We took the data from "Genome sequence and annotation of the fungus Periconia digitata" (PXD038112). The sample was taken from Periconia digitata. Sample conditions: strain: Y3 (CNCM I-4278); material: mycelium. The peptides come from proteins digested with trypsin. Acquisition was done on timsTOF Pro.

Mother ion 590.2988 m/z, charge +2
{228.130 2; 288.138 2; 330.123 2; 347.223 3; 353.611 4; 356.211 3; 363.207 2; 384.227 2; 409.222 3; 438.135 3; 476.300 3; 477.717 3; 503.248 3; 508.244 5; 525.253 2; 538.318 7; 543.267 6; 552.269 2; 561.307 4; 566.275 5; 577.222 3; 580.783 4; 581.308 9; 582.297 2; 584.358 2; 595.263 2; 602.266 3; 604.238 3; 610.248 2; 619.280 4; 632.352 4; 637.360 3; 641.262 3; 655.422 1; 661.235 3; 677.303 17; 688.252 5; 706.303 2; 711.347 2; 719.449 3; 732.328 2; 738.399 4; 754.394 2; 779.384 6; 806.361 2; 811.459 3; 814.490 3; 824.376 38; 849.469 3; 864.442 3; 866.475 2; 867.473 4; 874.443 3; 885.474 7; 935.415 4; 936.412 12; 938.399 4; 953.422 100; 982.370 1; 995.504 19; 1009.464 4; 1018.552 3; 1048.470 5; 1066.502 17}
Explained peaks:
mz,ion
677.303,y6
824.376,y7
953.422,y8
1066.502,y9
356.211,b3
602.266,y5-H2O
806.361,y7-H2O
935.415,y8-H2O
936.412,y8-NH3
525.253,y9-NH3++
Peptide: IIEFGQDETK, probability 90%
PTMs: none | Precursor mass error: +1.0 ppm | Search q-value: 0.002 | Protein's organism: Periconia digitata